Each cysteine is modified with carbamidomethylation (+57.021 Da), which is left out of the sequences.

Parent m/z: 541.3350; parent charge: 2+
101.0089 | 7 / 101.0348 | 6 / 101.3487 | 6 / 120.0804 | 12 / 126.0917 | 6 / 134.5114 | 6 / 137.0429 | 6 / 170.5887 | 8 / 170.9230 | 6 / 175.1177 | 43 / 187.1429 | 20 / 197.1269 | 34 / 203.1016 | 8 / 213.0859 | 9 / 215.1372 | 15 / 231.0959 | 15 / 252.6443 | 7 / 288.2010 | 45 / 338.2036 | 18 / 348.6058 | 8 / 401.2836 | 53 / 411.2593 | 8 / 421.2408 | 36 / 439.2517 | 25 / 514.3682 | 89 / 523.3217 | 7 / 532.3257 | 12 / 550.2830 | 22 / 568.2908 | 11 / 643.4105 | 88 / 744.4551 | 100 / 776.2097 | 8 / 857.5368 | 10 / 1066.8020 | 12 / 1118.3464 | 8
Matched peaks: 175.1177 = y(1), 288.2010 = y(2), 401.2836 = y(3), 514.3682 = y(4), 643.4105 = y(5), 744.4551 = y(6), 857.5368 = y(7), 338.2036 = b(3), 439.2517 = b(4), 568.2908 = b(5), 421.2408 = b(4)-H2O, 550.2830 = b(5)-H2O, 197.1269 = a(2), 411.2593 = a(4), 532.3257 = precursor-H2O^2, 187.1429 = internal-LT-CO, 203.1016 = internal-TE-CO, 213.0859 = internal-TE-H2O, 215.1372 = internal-LT, 231.0959 = internal-TE
Top candidate: (pyro)-QLLTELLLR
Confidence: very strong
Theoretical neutral mass: 1080.6543 Da; Intensity explained: 85%; Backbone bonds with an ion: 7 of 8; From protein: Nuclear pore protein (AXG93_4360s1360, A0A176W2U5); Residues: 623-631

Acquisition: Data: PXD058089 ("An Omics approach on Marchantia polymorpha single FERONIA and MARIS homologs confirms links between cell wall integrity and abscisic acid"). Taxonomy: Marchantia polymorpha. Recorded for this sample: run type: fraction series; material: thallus with rhizoids; pooled conditions: Tak-1, Tak-2, Mpfer-1, Mpmri-1; extract: strong cation exchange fractionation; fraction: SCX fraction 8. Digested with trypsin. These are HCD spectra acquired on Q Exactive Plus.